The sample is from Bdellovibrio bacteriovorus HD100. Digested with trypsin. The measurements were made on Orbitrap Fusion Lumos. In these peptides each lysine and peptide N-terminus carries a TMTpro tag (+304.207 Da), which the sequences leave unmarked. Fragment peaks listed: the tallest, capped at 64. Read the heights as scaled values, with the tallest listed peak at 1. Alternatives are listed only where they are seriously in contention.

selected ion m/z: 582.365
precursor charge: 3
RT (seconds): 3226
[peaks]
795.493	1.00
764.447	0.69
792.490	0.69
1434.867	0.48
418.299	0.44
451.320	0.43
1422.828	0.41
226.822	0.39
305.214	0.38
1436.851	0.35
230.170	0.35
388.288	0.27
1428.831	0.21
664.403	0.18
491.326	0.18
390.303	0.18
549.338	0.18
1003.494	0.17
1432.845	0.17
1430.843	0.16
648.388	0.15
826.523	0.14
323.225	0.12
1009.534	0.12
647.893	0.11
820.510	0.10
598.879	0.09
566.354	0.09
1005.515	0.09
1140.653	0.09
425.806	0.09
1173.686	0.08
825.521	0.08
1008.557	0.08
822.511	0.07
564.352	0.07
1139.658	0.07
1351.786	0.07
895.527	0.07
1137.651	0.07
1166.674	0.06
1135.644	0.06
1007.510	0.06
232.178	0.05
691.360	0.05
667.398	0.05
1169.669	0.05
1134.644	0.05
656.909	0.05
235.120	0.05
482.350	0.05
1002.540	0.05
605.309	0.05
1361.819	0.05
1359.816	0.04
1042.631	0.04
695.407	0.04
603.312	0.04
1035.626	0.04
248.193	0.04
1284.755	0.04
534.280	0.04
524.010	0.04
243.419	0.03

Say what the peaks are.
y1 (451.320), y2 (566.354), y3 (667.398), y4 (764.447), y5^2 (598.879), y6^2 (664.403), b1 (418.299), b2 (549.338), b3^2 (491.326), b6^2 (647.893), a1 (390.303), tag ion (305.214)

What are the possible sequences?
IMKPTDK
ID confidence: 99%